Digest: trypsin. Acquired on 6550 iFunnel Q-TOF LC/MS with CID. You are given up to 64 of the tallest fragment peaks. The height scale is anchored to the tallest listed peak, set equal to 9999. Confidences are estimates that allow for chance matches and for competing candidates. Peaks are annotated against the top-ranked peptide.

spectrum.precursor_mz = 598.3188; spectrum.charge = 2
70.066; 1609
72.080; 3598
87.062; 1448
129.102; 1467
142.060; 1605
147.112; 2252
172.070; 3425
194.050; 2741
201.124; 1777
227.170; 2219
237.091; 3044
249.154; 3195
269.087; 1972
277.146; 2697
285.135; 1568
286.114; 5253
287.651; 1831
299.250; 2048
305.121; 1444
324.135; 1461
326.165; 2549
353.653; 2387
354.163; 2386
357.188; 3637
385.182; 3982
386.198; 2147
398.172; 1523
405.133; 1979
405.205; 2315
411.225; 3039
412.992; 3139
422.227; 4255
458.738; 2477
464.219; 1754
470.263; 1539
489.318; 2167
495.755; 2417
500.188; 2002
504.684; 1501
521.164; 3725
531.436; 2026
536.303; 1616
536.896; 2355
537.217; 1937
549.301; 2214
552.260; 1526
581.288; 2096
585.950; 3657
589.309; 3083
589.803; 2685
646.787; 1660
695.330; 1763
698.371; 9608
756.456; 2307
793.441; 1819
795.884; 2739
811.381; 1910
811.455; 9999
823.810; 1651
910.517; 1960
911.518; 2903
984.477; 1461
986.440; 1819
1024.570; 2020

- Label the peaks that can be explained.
  147.112: y1 +K, 422.227: y4 +STS, 698.371: y6 +YI, 811.455: y7 +L, 910.517: y8 +V, 1024.570: y9 +N, 172.070: b2 +GN, 286.114: b3 +N, 385.182: b4 +V, 129.102: y1-H2O, 793.441: y7-H2O, 269.087: b3-NH3, 357.188: a4, 589.309: precursor-H2O(2+), 589.803: precursor-NH3(2+), 72.080: immonium V

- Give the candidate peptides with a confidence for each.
  GNNVLYISTSK
P(correct): 99%
Also possible: -

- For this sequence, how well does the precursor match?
  Error in ppm: -1.2 (calculated m/z 598.3195).